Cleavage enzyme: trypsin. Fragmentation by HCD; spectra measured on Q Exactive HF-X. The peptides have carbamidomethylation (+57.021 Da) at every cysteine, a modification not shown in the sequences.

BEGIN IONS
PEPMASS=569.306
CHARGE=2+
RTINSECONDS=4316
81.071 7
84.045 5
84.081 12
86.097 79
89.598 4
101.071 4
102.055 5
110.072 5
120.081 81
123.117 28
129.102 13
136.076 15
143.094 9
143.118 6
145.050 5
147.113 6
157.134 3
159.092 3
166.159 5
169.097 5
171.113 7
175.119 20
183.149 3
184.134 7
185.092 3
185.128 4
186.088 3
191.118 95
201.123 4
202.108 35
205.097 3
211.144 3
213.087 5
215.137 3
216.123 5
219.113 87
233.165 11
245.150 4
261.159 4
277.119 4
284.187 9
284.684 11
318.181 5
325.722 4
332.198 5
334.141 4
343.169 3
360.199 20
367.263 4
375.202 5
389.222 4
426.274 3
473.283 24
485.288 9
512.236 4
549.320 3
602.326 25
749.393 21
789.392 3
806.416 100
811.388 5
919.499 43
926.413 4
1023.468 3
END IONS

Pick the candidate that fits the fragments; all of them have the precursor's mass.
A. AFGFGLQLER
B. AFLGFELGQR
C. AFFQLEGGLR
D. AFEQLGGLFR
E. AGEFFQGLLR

The answer is B. Matched b and y ions stand at 3 for A, 11 for B, 3 for C, 4 for D and 1 for E.

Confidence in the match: 99%
What each peak is:
84.045	imm(E-H2O)
86.097	imm(L/I)
101.071	imm(Q)
102.055	imm(E)
120.081	imm(F)
143.118	int. LG-CO
171.113	int. LG
175.119	y1
186.088	int. GQ
191.118	a2
205.097	int. GF
219.113	b2
233.165	int. FL-CO
261.159	int. FL
277.119	int. FE
318.181	int. FLG
332.198	b3
334.141	int. GFE
343.169	y3-NH3
360.199	y3
375.202	y6^2+
389.222	b4
473.283	y4
602.326	y5
749.393	y6
789.392	y7-NH3
806.416	y7
919.499	y8